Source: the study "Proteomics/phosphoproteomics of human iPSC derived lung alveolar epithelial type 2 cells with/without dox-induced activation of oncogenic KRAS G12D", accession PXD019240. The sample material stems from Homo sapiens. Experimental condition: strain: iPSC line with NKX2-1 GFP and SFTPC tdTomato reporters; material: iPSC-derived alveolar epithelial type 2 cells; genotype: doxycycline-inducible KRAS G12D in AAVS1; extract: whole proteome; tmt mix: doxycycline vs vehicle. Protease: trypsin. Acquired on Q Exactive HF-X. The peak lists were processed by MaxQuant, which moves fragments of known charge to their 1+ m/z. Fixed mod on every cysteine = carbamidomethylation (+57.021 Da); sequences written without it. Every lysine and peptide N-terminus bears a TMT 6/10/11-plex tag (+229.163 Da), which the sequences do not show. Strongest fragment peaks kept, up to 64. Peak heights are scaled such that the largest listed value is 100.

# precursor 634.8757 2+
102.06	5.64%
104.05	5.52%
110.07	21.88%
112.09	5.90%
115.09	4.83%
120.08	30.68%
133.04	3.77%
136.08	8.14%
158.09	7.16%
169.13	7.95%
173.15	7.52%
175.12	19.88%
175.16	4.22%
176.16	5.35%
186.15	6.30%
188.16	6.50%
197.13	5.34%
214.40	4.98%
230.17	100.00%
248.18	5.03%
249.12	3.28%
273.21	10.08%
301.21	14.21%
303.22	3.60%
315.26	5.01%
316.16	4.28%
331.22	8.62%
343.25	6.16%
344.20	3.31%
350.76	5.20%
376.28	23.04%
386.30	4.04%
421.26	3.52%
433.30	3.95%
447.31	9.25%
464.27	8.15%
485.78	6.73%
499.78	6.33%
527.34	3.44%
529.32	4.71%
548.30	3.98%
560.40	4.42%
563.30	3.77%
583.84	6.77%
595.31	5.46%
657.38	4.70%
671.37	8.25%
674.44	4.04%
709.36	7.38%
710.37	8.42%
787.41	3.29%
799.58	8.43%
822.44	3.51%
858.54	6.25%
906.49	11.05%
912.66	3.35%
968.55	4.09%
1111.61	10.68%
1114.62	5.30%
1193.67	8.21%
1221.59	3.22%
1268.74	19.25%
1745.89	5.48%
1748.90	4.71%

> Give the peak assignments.
104.05 is Imm-M, 136.08 is Imm-Y, 230.17 is intact tag, 273.21 is a1, 301.21 is b1, 376.28 is y1, 447.31 is y2, 464.27 is b2, 560.40 is y3, 595.31 is b3, 674.44 is y4, 709.36 is b4, 822.44 is b5, 968.55 is y6, 1268.74 is precursor

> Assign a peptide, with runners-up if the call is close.
#1 AYMNLAK (prob. 0.99)

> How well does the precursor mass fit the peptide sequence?
Since the calculated m/z is 634.8755, the error works out to +0.3 ppm.

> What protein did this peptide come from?
Mediator of RNA polymerase II transcription subunit 12 (MED12, Q93074), residues 1612 to 1618.